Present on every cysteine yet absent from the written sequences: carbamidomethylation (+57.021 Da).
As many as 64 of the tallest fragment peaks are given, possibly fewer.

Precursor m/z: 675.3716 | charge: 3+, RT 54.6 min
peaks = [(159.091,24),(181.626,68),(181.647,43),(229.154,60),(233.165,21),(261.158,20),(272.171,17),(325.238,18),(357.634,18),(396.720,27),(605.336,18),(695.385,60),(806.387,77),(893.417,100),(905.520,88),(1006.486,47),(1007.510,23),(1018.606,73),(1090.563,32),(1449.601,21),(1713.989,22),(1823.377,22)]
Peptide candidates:
1) VFHPTLPIIISGSEDGTLK | 90%
Modified residues: none; Error: -3.0 ppm; Matched intensity: 47%; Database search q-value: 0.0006; Protein: Coatomer subunit beta' (SEC27, P41811); Species: Saccharomyces cerevisiae; Observed mass: 2023.093 Da; Specificity: one end was not made by the enzyme; Residues whose order the peaks leave open: V1-L6, G12-K19
What each peak is:
m/z 806.39: y8
m/z 893.42: y9
m/z 695.39: b6
m/z 396.72: b7^2
m/z 905.52: b8
m/z 1018.61: b9

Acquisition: Organism: Saccharomyces cerevisiae. The sample: strain: BY4741; material: isolated vacuoles; genotype: wild type; time: stationary phase. Peptides were generated by digestion with trypsin. Recorded with HCD fragmentation (instrument: Orbitrap Eclipse).